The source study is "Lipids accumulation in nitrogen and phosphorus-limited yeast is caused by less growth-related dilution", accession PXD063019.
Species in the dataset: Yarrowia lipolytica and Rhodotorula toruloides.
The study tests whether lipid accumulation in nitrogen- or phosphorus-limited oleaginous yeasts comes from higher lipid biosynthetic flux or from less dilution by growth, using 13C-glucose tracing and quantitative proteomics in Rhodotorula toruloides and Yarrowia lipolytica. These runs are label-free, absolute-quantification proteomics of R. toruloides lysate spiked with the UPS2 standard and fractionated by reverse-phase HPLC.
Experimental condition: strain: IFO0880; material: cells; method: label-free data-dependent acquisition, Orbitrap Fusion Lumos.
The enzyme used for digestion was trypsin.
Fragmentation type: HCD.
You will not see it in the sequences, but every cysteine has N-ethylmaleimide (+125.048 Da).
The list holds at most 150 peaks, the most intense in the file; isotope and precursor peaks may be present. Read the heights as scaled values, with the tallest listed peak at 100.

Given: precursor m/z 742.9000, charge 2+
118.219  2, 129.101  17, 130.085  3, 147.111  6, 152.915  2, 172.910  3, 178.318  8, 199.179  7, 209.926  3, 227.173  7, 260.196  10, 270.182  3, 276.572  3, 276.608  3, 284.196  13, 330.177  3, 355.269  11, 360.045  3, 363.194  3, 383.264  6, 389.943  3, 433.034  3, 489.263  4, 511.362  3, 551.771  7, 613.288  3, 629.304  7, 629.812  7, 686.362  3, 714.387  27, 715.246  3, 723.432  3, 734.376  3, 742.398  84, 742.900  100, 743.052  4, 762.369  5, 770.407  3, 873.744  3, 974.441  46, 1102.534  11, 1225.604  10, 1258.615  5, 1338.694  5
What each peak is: y1-H2O at 129.101; y1-NH3 at 130.085; y1 at 147.111; a2 at 199.179; b2 at 227.173; y2 at 260.196; int(LGV) at 270.182; b3 at 284.196; a4 at 355.269; b4 at 383.264; y4 at 489.263; b5 at 511.362; y10²⁺ at 551.771; y12²⁺ at 629.812; y13²⁺ at 686.362; b7 at 723.432; precursor-NH3²⁺ at 734.376; precursor²⁺ at 742.900; y7 at 762.369; y9 at 974.441; y10 at 1102.534; b12 at 1225.604; y12 at 1258.615; b13 at 1338.694
Candidate: LLGVKPDASDNDLK
Confidence: 0.99
Modifications: none
Formula: C64H109N17O23
Theoretical neutral mass: 1483.7882 Da
Intensity explained: 63%
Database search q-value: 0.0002
Precursor neutral mass: 1483.785 Da
Stretches of unproven order: P6-D7, A8-D10, N11-D12